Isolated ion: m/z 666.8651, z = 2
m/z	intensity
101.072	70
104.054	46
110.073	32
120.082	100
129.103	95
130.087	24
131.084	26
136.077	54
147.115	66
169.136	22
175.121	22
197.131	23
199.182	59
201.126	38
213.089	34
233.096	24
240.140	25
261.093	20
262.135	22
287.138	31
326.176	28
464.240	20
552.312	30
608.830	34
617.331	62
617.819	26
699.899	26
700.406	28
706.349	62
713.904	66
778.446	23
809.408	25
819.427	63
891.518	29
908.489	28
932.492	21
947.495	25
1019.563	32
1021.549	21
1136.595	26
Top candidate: VPDLVQEYIEK
Probability: 98%
Not ruled out: n/a
Modified residues: none
Elemental formula: C61H97N13O20
Calculated monoisotopic mass: 1331.6973 Da
Precursor mass error: +13.8 ppm
Explained intensity: 37%
Source protein: Nicotinamide/nicotinic acid mononucleotide adenylyltransferase 1 (NMNAT1, Q9HAN9)
Taxon: Homo sapiens
Precursor neutral mass: 1331.716 Da
Identified fragments: y1-H2O (129.103) | imm. Q (101.072) | y1 (147.115) | y10^2 (617.331) | imm. Y (136.077) | y4 (552.312) | y7 (908.489) | internal-PDL (326.176) | y9 (1136.595) | y6 (809.408) | y1-NH3 (130.087) | b2 (197.131) | a2 (169.136)

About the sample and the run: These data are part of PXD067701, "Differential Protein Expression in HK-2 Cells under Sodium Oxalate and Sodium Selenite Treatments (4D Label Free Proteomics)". Source species: Homo sapiens. Experimental condition: strain: HK-2; material: cells; treatment: sodium oxalate. Peptides were generated by digestion with trypsin. MS instrument: Q Exactive | fragmentation: HCD.